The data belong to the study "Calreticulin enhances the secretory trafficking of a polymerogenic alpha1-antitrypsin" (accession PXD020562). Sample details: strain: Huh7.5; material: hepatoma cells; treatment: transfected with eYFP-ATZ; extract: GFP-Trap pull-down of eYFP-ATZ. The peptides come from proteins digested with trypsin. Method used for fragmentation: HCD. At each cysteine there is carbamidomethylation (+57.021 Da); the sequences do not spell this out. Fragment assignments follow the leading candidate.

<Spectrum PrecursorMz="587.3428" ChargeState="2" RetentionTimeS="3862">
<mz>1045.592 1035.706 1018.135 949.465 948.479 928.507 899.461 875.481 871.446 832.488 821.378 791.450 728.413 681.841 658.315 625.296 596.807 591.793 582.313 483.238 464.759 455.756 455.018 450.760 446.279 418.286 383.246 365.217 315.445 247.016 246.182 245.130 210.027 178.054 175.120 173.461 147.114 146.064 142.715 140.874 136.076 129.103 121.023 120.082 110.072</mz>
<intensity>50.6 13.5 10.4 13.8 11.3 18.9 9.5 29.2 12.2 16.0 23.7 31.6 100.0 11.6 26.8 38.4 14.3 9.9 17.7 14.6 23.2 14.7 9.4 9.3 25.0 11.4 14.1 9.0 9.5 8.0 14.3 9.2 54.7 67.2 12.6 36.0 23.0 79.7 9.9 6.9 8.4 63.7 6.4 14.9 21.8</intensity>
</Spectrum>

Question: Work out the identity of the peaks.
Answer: 728.413 y6+; 129.103 y1-H2O+; 1045.592 y9+; 791.450 b7+; 875.481 y7+; 446.279 b4+; 464.759 b8++; 147.114 y1+; 110.072 imm H; 928.507 b8+; 120.082 imm F; 455.756 b8-H2O++; 483.238 int PFTH; 246.182 y2+; 383.246 y3+; 418.286 a4+

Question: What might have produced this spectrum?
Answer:
* KGLFPFTHVK (confidence 99%)

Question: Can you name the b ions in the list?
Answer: b4, b7 and b8.